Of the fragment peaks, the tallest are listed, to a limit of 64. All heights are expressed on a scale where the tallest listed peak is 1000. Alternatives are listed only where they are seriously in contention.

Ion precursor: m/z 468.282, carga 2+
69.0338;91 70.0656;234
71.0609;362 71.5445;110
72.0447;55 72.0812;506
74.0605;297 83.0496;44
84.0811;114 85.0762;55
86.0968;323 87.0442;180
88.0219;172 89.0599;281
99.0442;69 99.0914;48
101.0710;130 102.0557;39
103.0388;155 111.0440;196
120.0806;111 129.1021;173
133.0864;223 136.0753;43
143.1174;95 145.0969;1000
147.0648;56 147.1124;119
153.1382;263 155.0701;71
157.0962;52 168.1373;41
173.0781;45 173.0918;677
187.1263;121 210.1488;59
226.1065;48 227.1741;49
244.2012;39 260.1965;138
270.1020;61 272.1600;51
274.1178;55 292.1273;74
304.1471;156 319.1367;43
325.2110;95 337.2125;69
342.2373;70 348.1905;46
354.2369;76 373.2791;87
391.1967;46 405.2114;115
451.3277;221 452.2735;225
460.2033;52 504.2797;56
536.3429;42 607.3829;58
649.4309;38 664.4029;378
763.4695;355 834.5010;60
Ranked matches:
#1 TAVGSFILK - 99%
Modifications: none
Chemical formula: C44H74N10O12
Calculated mass: 934.5488 Da
Source protein: Anaphase-promoting complex subunit 4 (ANAPC4, Q9UJX5)
Protein positions: 391-399
Organism: Homo sapiens
Order not fixed by the main ion series: S5-F6
Labelled peaks: y1 = 147.1124, y2 = 260.1965, y3 = 373.2791, y5 = 607.3829, y6 = 664.4029, y7 = 763.4695, y8 = 834.5010, b2 = 173.0918, b3 = 272.1600, y1-H2O = 129.1021, a1 = 74.0605, a2 = 145.0969, int(VG) = 157.0962, int(IL) = 227.1741, int(GSF-H2O) = 274.1178, int(GSF) = 292.1273, int(SFI) = 348.1905, int(VGSF) = 391.1967, int(GSFI) = 405.2114, imm V = 72.0812, imm K-NH3 = 84.0811, imm L/I = 86.0968, imm F = 120.0806

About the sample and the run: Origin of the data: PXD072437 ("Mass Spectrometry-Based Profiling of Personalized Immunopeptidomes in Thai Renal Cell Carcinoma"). Sample source (organism): Homo sapiens. Peptides analyzed as is, no protease digest. Spectra from Q Exactive HF.